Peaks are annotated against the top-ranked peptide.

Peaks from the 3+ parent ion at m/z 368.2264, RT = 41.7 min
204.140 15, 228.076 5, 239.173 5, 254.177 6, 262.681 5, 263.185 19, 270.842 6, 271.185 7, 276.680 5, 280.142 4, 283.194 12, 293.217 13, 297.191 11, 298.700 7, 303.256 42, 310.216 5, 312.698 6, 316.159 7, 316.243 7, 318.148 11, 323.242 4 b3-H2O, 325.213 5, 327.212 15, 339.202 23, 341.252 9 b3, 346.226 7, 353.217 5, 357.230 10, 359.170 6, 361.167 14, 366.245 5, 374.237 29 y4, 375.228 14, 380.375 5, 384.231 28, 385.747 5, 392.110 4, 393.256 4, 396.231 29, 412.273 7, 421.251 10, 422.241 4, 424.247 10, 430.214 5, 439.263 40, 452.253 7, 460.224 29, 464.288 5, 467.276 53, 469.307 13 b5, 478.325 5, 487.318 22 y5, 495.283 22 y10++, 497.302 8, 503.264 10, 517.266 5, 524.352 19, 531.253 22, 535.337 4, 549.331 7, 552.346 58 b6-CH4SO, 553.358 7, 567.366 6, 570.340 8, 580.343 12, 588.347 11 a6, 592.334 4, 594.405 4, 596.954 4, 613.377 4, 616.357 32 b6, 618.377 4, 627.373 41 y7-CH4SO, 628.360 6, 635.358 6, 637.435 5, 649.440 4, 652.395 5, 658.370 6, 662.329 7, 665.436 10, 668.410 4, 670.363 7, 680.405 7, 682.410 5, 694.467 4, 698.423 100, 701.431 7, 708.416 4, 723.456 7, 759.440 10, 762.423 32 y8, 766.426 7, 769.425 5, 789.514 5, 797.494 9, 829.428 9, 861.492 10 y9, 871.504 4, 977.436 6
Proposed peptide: LKVAGM[+15.9949]LAVGK
Confidence in the match: 0.90
Molecular formula: C49H91N13O13S
Share of listed intensity explained: 23%
Bonds covered: 6 of 10
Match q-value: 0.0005
Observed mass: 1101.657 Da

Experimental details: Sampled organism(s): Homo sapiens. Conditions of this sample: material: esophageal biopsy. The enzyme used for digestion was trypsin. Tandem mass spectra were obtained on timsTOF Pro 2.